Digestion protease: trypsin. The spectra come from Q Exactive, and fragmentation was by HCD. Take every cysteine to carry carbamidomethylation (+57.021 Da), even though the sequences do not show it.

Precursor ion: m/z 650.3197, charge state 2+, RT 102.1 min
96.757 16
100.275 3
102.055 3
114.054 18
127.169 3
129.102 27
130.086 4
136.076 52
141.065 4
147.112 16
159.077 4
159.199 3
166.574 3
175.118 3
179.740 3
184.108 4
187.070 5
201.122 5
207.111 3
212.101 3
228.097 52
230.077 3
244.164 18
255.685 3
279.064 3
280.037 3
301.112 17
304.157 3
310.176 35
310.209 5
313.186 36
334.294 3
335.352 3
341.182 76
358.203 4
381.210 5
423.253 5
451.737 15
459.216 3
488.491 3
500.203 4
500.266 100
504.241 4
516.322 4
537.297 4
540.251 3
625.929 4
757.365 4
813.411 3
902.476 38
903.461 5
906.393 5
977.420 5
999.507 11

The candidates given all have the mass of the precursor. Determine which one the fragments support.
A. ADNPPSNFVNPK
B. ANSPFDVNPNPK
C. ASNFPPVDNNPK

Best fit: A

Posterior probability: 0.99
Matched peaks: y1-H2O at 129.102 | y1-NH3 at 130.086 | y1 at 147.112 | a2 at 159.077 | internal-NP-CO at 184.108 | b2 at 187.070 | internal-NP at 212.101 | internal-DN at 230.077 | y2 at 244.164 | b3 at 301.112 | y3-NH3 at 341.182 | y3 at 358.203 | y8++ at 451.737 | y9++ at 500.266 | y8 at 902.476